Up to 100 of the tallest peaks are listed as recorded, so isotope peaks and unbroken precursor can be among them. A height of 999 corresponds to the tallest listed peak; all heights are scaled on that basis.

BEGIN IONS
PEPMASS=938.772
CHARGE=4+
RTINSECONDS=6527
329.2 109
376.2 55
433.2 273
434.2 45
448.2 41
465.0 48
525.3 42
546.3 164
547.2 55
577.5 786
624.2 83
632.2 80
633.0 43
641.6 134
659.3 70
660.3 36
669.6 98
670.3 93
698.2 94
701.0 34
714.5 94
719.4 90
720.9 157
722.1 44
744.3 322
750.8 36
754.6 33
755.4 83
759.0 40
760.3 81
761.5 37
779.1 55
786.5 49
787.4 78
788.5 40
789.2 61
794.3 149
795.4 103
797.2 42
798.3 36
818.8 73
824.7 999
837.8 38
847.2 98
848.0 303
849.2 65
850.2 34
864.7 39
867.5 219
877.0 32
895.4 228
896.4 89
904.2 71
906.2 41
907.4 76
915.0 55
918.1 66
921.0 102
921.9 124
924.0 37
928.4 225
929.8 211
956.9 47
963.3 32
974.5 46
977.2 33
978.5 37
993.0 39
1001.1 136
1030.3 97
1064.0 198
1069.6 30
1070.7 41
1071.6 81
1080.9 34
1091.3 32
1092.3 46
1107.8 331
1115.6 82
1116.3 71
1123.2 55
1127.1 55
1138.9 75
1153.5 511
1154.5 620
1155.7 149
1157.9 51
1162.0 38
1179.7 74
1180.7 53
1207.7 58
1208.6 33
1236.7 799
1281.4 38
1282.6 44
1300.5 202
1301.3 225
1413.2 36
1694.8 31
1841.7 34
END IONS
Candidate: [TMT6plex]-VPVVGITPSQMVANAFC[Carbamidomethyl]SAAQLQPQPATLLGK[TMT6plex] (prob. 0.99)
Modified residues: a TMT 6/10/11-plex tag on the N-terminus, carbamidomethylation on C17 and a TMT 6/10/11-plex tag on K32 | Molecular formula: C162[13C]8H281N41[15N]2O47S2 | Share of listed intensity explained: 36% | Backbone bonds with an ion: 19 of 31 | From protein: Numb-like protein (Numbl, O08919) | Residues: 500-531 | Protein's organism: Mus musculus | Observed mass: 3751.059 Da
Peak annotations: 329.2 [b1], 376.2 [y1], 433.2 [y2], 434.2 [y2 isotope], 525.3 [b3], 546.3 [y3], 547.2 [y3 isotope], 577.5 [y9 2+], 624.2 [b4], 641.6 [y10 2+], 659.3 [y4], 660.3 [y4 isotope], 698.2 [y11 2+], 719.4 [b12 2+], 760.3 [y5], 761.5 [y5 isotope], 794.3 [b6], 867.5 [a7 or y15-H2O 2+], 895.4 [b7], 896.4 [b7 isotope], 921.0 [b16 2+], 928.4 [y7], 974.5 [b8-H2O], 1001.1 [b17 2+], 1030.3 [y17 2+], 1115.6 [b20 2+], 1153.5 [y9], 1157.9 [y20 2+], 1300.5 [b23 2+]

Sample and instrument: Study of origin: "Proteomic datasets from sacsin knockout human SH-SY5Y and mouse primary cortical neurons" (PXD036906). Derived from Mus musculus. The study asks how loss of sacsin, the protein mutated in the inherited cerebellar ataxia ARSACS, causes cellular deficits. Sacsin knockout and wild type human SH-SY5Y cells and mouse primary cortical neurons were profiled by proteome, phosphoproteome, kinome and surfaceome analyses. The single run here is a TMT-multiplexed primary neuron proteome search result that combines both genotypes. The peptides result from digestion with trypsin. The spectra were recorded with CID fragmentation. The fragment scans are low resolution (about ±0.5 m/z).